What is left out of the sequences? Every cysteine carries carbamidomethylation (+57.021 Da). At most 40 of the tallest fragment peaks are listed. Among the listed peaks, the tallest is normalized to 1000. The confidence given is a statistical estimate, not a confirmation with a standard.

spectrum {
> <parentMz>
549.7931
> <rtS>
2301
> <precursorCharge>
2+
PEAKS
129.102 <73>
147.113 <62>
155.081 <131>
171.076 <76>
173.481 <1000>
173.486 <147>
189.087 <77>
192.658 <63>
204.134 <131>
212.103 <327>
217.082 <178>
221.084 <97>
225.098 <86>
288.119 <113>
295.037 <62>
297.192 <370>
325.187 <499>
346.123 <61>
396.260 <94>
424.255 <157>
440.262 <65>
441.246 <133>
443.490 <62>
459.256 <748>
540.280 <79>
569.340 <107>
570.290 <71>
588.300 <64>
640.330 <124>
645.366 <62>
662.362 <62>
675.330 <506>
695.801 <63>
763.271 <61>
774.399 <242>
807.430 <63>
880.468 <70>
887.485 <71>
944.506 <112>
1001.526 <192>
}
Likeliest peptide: PGGLVSEPGTGK - firm
Calculated monoisotopic mass: 1097.5717 Da
Intensity explained: 65%
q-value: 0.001
Species: Chlamydomonas reinhardtii
Measured neutral mass: 1097.572 Da
Matched peaks:
y(5)	459.256
y(7)	675.330
b(4)	325.187
a(4)	297.192
b(3)	212.103
y(8)	774.399
y(11)	1001.526
int. SE	217.082
b(5)	424.255
y(5)-H2O	441.246
b(2)	155.081
y(2)	204.134
b(7)	640.330
y(10)	944.506
a(5)	396.260
int. SE-CO	189.087
y(1)-H2O	129.102
y(6)-H2O	570.290
y(9)	887.485
y(6)	588.300
y(1)	147.113

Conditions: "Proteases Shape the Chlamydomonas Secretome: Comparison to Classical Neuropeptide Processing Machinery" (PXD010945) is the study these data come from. Species: Chlamydomonas reinhardtii. The sample: material: soluble secretome of mating gametes; extract: SDS-PAGE gel slice, tryptic digest. Digestion protease: trypsin. Acquired on Orbitrap Fusion with HCD.